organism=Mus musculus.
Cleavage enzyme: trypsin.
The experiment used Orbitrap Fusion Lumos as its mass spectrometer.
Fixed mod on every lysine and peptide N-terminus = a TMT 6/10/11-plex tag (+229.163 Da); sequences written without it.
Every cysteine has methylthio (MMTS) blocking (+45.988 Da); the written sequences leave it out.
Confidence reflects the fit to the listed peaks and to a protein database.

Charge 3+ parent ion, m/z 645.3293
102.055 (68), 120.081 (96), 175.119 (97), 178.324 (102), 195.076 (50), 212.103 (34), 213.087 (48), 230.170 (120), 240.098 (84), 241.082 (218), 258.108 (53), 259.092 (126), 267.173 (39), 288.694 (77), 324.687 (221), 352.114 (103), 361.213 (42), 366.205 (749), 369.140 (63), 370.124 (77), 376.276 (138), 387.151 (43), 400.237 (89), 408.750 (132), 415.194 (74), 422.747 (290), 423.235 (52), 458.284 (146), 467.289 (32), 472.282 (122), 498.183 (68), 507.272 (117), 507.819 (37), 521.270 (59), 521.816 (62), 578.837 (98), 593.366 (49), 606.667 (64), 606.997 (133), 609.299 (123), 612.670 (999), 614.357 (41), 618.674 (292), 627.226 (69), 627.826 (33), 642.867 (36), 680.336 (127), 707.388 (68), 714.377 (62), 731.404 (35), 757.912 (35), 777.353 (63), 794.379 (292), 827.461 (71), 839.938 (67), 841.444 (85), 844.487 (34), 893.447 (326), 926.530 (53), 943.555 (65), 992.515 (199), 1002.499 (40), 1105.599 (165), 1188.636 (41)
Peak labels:
175.12 y1
423.24 y3
609.30 y5
680.34 y6
794.38 y7
893.45 y8
992.52 y9
1105.60 y10
267.17 b2 2+
324.69 b3 2+
415.19 b4 2+
521.27 b6 2+
627.83 b8 2+
777.35 y7-NH3
1188.64 y11-H3PO4
731.40 b4-H3PO4
366.21 b4-H3PO4 2+
844.49 b5-H3PO4
422.75 b5-H3PO4 2+
943.56 b6-H3PO4
472.28 b6-H3PO4 2+
521.82 b7-H3PO4 2+
578.84 b8-H3PO4 2+
614.36 b9-H3PO4 2+
642.87 b10-H3PO4 2+
707.39 b11-H3PO4 2+
757.91 b12-H3PO4 2+
612.67 p-H3PO4 3+
240.10 int AGE-H2O
258.11 int AGE
102.06 imm E
120.08 imm F
230.17 cleaved tag
Matches:
* FRDT(+79.97)IVVNAGETFR (99%)
Molecular formula: C80[13C]4H134N22[15N]O27P; Monoisotopic mass: 1932.9662 Da; Explained intensity: 65%; From protein: Titin (Ttn, A2ASS6); Position in protein: 25420-25433